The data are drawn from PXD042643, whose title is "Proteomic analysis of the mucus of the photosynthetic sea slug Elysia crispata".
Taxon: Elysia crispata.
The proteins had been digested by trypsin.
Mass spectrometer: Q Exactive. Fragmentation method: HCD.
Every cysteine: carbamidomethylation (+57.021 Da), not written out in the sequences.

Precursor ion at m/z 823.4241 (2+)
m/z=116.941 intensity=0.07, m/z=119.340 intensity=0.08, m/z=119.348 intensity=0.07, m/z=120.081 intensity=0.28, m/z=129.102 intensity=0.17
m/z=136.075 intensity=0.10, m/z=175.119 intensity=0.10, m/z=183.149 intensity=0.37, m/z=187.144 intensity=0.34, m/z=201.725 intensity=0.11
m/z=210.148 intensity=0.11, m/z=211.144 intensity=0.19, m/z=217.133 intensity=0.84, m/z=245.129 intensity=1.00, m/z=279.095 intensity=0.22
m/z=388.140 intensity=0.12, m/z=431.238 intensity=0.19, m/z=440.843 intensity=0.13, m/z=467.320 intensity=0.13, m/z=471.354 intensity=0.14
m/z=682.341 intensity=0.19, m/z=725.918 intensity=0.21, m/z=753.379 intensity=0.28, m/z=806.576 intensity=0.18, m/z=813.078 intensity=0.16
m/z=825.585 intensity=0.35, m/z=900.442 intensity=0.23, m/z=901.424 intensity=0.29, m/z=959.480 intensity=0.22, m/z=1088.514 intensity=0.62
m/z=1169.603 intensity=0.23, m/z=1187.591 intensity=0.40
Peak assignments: 175.119 y1 +R, 682.341 y5, 753.379 y6 +A, 900.442 y7 +F, 1088.514 y9 +ST, 1187.591 y10 +V, 245.129 y2-NH3, 187.144 a2, 183.149 int. IP-CO, 211.144 int. IP, 120.081 immonium F
Putative IDs:
#1 TIPFVSTFACFLSR | 90%
Modifications: only the fixed ones | Bonds covered: 6 of 13 | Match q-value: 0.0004 | Source protein: Transketolase (RRG08_035680, A0AAE1CVI5) | Location: 385-398 | Species: Elysia crispata | Neutral mass: 1644.834 Da | Residues whose order the peaks leave open: T1-F4, S6-T7, C10-S13